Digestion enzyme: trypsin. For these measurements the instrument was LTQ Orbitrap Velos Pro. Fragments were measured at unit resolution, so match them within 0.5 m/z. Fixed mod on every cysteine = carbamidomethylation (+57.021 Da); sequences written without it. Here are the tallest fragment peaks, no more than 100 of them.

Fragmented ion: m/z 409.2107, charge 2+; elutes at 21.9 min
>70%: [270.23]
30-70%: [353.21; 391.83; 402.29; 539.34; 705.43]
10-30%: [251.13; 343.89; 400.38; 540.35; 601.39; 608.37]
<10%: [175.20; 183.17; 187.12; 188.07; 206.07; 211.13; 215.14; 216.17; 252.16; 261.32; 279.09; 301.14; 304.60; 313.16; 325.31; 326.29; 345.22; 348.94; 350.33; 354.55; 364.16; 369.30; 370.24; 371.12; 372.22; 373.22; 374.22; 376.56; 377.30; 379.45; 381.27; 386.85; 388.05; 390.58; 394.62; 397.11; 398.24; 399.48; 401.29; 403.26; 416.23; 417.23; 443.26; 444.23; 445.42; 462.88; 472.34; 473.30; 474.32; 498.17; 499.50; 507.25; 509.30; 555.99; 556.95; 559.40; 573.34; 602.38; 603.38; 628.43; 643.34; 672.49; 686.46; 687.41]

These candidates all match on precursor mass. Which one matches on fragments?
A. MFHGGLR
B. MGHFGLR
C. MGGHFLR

A

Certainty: highly likely
Peak assignments: 175.20 [y(1)], 345.22 [y(3)], 402.29 [y(4)], 539.34 [y(5)], 686.46 [y(6)], 343.89 [y(6)^2], 279.09 [b(2)], 416.23 [b(3)], 473.30 [b(4)], 643.34 [b(6)], 398.24 [b(3)-18], 251.13 [a(2)], 270.23 [y(2)-18 or y(5)^2], 400.38 [precursor-18^2], 403.26 [y(4) 13C], 417.23 [b(3) 13C], 474.32 [b(4) 13C], 540.35 [y(5) 13C], 687.41 [y(6) 13C]